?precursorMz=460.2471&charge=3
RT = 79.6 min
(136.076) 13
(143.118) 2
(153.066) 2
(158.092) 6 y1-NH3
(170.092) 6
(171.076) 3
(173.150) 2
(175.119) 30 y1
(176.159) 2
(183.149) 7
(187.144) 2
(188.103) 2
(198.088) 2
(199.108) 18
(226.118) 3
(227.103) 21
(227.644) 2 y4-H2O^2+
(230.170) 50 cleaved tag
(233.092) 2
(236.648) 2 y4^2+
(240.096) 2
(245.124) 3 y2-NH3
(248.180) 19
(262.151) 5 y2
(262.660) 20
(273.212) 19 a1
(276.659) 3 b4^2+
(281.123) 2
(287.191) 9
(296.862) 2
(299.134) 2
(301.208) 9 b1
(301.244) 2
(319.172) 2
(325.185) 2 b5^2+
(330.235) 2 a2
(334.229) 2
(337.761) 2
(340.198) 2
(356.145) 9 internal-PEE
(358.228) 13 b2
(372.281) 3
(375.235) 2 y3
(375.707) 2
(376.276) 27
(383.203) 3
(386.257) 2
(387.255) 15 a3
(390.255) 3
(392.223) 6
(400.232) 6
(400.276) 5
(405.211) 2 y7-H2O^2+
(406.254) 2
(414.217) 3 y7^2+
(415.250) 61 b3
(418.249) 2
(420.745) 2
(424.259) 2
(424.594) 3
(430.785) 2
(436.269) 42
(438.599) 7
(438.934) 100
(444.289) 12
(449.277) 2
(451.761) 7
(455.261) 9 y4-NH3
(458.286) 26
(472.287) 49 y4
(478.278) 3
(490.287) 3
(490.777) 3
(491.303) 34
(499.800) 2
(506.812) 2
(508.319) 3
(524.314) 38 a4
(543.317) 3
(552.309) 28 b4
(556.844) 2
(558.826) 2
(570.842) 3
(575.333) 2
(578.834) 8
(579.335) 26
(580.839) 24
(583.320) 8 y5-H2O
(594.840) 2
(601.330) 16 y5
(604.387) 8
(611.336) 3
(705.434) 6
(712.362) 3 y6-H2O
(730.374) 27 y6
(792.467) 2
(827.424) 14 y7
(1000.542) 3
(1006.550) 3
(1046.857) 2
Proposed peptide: [+229.1629]-AGGHPEEPLSR 0.99
Modified residues: a TMT 6/10/11-plex tag on the N-terminus
Calculated mass: 1377.7204 Da
Error: -0.6 ppm
Explained intensity: 43%
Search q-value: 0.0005
Source protein: Calcineurin-binding protein cabin-1 (CABIN1, Q9Y6J0)
Location: 1832-1842
Species: Homo sapiens

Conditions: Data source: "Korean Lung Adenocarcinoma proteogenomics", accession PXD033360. Sample organism: Homo sapiens. Experimental condition: material: lung tissue; clinical group: never-smoker lung adenocarcinoma without EGFR or ALK alteration; extract: tryptic peptides, high-pH reversed-phase fraction, global proteome; fraction: 12. The proteins were cleaved with trypsin. Spectra were acquired by HCD fragmentation; the instrument was Q Exactive.